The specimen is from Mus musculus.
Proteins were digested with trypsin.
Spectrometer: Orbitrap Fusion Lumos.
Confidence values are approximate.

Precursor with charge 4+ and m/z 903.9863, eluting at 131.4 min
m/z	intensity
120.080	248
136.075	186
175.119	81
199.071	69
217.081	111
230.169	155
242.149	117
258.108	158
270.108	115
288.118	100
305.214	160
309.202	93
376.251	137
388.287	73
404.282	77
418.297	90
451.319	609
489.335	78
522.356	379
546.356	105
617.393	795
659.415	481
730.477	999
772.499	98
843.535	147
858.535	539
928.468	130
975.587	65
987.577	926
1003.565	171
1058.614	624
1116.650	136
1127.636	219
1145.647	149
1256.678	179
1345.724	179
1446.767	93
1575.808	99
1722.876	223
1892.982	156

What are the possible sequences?
(tmtpro)-AIGALQEASEAYLVGLFEDTNLC(cam)AIHAK(tmtpro) (0.99)

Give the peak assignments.
ion	m/z
b5	730.477
b7	987.577
b4	617.393
b8	1058.614
y1	451.319
b6	858.535
y3	659.415
y2	522.356
imm(F)	120.080
y12	1722.876
b9-H2O	1127.636
imm(Y)	136.075
b11	1345.724
b10-H2O	1256.678
y6	1003.565
intact tag	305.214
internal QE	258.108
y14	1892.982
b9	1145.647
y5	843.535
b1	376.251
y7	1116.650
internal LQ	242.149
internal EAS-H2O	270.108
internal SE	217.081
b3	546.356
internal EAS	288.118
y11	1575.808
y4	772.499
y10	1446.767
b2	489.335
internal SE-H2O	199.071